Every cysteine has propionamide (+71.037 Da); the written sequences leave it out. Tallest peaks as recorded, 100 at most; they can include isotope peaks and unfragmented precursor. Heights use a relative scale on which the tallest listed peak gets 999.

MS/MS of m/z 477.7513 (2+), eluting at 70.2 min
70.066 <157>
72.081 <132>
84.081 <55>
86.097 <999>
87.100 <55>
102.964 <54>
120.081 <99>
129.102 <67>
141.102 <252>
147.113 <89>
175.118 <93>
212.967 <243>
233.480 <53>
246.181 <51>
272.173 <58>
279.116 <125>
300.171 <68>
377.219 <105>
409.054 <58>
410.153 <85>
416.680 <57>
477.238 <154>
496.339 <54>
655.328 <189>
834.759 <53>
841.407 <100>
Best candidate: IWMFMVK (confidence 99%)
Mass error: +1.4 ppm
Intensity explained: 65%
Bond coverage: 5 of 6
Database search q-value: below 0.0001
Assigned peaks:
72.081: imm V
84.081: imm K-NH3
86.097: imm L/I
87.100: imm L/I 13C
120.081: imm F
129.102: y1-H2O
147.113: y1
246.181: y2
272.173: a2
279.116: int MF
300.171: b2
377.219: y3
410.153: int MFM
655.328: y5
841.407: y6

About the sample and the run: The material is from Bos taurus. The sample: strain: German Holstein; material: kidney cortex and medulla; medium: total mixed ration, 15% crude protein. Digestion: trypsin. Recorded on Q Exactive HF.